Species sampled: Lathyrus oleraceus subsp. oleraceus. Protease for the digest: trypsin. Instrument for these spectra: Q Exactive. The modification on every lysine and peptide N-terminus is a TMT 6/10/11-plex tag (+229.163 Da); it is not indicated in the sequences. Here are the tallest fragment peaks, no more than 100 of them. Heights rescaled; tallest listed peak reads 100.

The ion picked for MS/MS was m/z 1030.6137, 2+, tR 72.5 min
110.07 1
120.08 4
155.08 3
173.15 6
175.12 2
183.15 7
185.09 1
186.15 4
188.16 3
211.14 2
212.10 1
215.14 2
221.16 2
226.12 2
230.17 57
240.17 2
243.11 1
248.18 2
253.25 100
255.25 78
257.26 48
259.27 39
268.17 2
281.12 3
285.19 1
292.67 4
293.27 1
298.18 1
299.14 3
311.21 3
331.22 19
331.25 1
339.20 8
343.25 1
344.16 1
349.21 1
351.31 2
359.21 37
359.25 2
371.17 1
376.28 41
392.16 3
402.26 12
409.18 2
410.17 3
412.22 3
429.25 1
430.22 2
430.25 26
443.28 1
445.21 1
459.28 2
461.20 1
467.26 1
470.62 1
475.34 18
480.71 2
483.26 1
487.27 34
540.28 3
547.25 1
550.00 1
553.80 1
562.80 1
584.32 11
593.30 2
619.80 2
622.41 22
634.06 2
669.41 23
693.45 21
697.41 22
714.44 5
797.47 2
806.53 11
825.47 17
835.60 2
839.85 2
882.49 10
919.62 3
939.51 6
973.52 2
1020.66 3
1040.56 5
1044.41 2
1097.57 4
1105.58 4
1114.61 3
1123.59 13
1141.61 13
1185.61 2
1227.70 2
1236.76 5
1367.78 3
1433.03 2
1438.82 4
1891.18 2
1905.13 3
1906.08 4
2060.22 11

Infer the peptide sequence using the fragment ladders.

At charge 2+, a precursor m/z of 1030.6137 gives a neutral mass of 2059.213 Da.

y series from the C-terminal end, starting value H2O + H+ (19.018):
y1 376.28: +357.26 = K(+229.16)
y2 475.34: +99.06 = V
y3 622.41: +147.07 = F
y4 693.45: +71.04 = A
y5 806.53: +113.08 = L/I
y6 919.62: +113.09 = L/I
y7 1020.66: +101.04 = T
The last y ion falls 1039.56 short of MH+, which corresponds to residues not identified by this step

b-ion ladder, read starting at the N-terminus, from a single proton (1.007):
b1 359.21: +358.20 = E with the terminal +229.16
b2 430.25: +71.04 = A
b3 487.27: +57.02 = G
b4 584.32: +97.05 = P
b5 697.41: +113.09 = L/I
b6 825.47: +128.06 = Q
b7 882.49: +57.02 = G
b8 939.51: +57.02 = G
b9 1040.56: +101.05 = T
b10 1141.61: +101.05 = T
b12 1367.78: +226.17 = perhaps L/I + L/I
b13 1438.82: +71.04 = A
Last b -> MH+ - H2O (whole peptide): 603.39 = residues not identified by this step

The matched peptide is EAGPIQGGTTIIAFVK, calculated mass 2059.208 Da. The mass differences alone cannot distinguish L from I.

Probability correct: 99%
Matched peaks:
  376.28 y1
  475.34 y2
  622.41 y3
  693.45 y4
  806.53 y5
  919.62 y6
  1020.66 y7
  359.21 b1
  430.25 b2
  487.27 b3
  584.32 b4
  697.41 b5
  825.47 b6
  882.49 b7
  939.51 b8
  1040.56 b9
  1141.61 b10
  1367.78 b12
  1438.82 b13
  359.25 y1-NH3
  1123.59 b10-H2O
  331.22 a1
  402.26 a2
  459.28 a3
  669.41 a5
  797.47 a6
  2060.22 precursor
  155.08 internal GP
  183.15 internal PI-CO
  211.14 internal PI
  215.14 internal TI
  226.12 internal AGP
  243.11 internal QGG
  268.17 internal GPI
  339.20 internal PIQ
  344.16 internal QGGT
  120.08 immonium F
  230.17 whole tag